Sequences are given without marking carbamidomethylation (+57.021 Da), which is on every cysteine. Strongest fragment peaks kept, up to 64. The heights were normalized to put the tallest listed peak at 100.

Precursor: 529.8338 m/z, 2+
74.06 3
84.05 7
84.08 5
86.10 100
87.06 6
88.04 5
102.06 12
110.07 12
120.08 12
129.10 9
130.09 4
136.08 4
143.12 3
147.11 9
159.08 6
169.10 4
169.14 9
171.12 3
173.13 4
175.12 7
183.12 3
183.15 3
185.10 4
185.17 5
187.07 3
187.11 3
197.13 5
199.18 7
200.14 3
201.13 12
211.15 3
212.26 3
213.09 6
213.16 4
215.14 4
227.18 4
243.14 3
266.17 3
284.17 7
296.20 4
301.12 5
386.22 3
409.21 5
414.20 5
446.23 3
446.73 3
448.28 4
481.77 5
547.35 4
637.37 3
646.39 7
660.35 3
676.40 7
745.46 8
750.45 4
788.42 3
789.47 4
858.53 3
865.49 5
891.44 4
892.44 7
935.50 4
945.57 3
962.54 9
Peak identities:
147.11	y1 +K
646.39	y6
745.46	y7 +V
858.53	y8 +I
945.57	y9 +S
201.13	b2 +LS
129.10	y1-H2O
130.09	y1-NH3
183.12	b2-H2O
296.20	b3-H2O
173.13	a2
74.06	Imm-T
84.08	Imm-K-NH3
86.10	Imm-L/I
88.04	Imm-D
Proposed sequence: LSIVTALVDK
Estimated confidence: secure, 99%
Modifications: none
Elemental formula: C48H87N11O15
Matched intensity: 42%
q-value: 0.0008
Neutral mass: 1057.653 Da
Cleavage: one end was not made by the enzyme
Stretches of unproven order: T5-D9

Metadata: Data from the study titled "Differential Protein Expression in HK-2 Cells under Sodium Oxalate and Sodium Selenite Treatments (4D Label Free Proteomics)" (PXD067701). Material from Homo sapiens was analysed. Protease for the digest: trypsin. The measurements used Q Exactive as the mass spectrometer and HCD for fragmentation.